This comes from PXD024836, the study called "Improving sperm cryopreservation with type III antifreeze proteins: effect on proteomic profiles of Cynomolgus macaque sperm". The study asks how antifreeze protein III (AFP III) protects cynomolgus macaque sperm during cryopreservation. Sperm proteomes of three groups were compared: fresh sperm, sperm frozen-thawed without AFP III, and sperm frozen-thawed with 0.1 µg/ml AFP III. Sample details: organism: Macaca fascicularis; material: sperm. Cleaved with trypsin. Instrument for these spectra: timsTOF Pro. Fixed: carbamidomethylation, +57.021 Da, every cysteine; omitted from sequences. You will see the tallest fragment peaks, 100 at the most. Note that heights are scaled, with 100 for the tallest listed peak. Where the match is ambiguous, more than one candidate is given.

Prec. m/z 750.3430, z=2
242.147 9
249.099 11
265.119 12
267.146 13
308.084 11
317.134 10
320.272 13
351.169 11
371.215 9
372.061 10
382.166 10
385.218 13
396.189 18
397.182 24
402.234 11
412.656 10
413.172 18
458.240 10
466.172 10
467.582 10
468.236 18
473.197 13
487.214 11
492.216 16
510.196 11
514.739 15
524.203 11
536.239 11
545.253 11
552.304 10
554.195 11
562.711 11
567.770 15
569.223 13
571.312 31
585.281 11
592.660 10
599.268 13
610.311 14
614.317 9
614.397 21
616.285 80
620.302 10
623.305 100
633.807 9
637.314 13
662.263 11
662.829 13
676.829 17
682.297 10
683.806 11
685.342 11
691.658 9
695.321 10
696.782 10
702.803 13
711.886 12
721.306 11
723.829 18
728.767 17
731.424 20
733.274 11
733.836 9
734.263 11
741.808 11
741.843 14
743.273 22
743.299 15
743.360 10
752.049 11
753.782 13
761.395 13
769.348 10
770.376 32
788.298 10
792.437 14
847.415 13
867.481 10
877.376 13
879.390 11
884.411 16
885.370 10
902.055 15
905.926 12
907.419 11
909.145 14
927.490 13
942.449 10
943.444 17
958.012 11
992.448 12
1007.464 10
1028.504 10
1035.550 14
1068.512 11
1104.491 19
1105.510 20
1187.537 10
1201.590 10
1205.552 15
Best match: FFTYGNFPLEQH
Confidence in the match: very high, 99%
PTMs: none | Molecular formula: C73H94N16O19 | Calculated monoisotopic mass: 1498.6881 Da | Precursor mass error: -11.1 ppm | Explained intensity: 25% | Bond coverage: 7 of 11 | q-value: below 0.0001 | Measured neutral mass: 1498.671 Da
Ions assigned:
- y5, 623.31
- b5, 616.29
- y6, 770.38
- y9, 1104.49
- y3, 413.17
- b3, 396.19
- y11 2+, 676.83
- y7, 884.41
- y10, 1205.55
- precursor-NH3 2+, 741.84
- a2, 267.15
- b7, 877.38
- y10-H2O, 1187.54